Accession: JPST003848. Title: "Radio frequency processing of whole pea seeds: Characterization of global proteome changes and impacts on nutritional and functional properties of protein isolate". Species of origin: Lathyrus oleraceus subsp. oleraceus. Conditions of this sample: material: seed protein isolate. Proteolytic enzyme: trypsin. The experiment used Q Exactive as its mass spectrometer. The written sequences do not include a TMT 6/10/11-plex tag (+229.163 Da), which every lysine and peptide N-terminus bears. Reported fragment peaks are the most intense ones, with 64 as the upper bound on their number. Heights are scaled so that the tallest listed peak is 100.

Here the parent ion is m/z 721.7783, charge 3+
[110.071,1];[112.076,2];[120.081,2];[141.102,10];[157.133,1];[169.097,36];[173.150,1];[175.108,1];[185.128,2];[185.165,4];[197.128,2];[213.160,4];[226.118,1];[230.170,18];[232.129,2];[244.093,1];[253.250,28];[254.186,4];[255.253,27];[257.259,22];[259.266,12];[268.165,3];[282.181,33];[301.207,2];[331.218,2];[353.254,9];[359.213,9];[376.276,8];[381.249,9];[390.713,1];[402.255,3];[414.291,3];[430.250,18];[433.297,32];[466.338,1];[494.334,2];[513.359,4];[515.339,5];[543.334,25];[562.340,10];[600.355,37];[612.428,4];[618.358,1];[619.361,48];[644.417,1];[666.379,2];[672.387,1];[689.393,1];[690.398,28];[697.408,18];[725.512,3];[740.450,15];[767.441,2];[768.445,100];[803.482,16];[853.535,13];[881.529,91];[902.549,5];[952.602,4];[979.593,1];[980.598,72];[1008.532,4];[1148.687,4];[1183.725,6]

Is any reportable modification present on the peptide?
No, nothing to report.

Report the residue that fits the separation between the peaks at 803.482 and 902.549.
The difference is 99.067, which corresponds to valine (V), residue mass 99.068.

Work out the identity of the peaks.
{"y1+ +K": 376.28, "y2+ +G": 433.30, "y3+ +E": 562.34, "y4+ +G": 619.36, "y5+ +A": 690.40, "y6+ +L": 803.48, "y7+ +V": 902.55, "y10+ +PAL": 1183.73, "b1+ +E": 359.21, "b2+ +A": 430.25, "b3+ +I": 543.33, "b4+ +G": 600.36, "b5+ +P": 697.41, "b6+ +A": 768.45, "b7+ +L": 881.53, "b8+ +V": 980.60, "b10+ +PA": 1148.69, "y5-H2O+": 672.39, "a1+": 331.22, "a2+": 402.26, "a3+": 515.34, "a6+": 740.45, "a7+": 853.54, "a8+": 952.60, "internal PA-CO": 141.10, "internal AI-CO": 157.13, "internal PA": 169.10, "internal AI": 185.13, "internal LV-CO": 185.17, "internal VP": 197.13, "internal LV": 213.16, "internal GPA": 226.12, "internal GEG": 244.09, "internal IGP": 268.17, "internal PAL": 282.18, "internal PALV": 381.25, "internal PALVL": 494.33, "tag ion": 230.17}

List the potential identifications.
1) EAIGPALVPALVLAGEGK (confidence 99%)

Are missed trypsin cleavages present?
Missed sites: 0.

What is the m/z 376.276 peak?
m/z 376.276 represents y1+, namely the last residue (K), charge 1+.

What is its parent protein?
UDP-arabinopyranose mutase (KIW84_033450, A0A9D5B3S8, Pisum sativum), residues 214 to 231.

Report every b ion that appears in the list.
b1, b2, b3, b4, b5, b6, b7, b8 and b10.